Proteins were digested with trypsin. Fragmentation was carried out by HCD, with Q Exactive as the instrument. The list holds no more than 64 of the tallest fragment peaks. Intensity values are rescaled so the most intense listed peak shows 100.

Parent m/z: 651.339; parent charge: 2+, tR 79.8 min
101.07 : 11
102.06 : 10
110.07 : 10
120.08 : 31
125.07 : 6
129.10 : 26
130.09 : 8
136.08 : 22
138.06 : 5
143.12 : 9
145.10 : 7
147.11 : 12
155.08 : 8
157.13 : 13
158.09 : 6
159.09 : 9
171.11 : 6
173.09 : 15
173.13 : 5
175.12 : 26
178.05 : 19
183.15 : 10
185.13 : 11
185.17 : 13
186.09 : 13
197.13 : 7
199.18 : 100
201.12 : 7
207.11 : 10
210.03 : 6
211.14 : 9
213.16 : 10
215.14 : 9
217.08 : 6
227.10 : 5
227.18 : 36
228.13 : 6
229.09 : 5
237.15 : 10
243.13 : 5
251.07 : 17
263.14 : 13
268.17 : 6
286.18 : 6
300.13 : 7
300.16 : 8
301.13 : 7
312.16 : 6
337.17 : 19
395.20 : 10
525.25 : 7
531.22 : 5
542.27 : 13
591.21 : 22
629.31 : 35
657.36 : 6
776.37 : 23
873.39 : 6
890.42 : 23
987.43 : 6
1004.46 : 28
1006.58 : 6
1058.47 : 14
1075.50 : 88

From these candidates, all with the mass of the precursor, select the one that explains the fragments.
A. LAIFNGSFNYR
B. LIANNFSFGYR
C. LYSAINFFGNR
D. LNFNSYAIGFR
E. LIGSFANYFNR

Choose B, LIANNFSFGYR.

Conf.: 99%
Fragment ions: y1 175.12; y3 395.20; y4 542.27; y5 629.31; y6 776.37; y7 890.42; y8 1004.46; y9 1075.50; b2 227.18; y1-17 158.09; y4-17 525.25; y7-17 873.39; y8-17 987.43; y9-17 1058.47; a2 199.18; int IA-28 157.13; int IA 185.13; int AN 186.09; int NN 229.09; int ANN 300.13; imm. F 120.08; imm. Y 136.08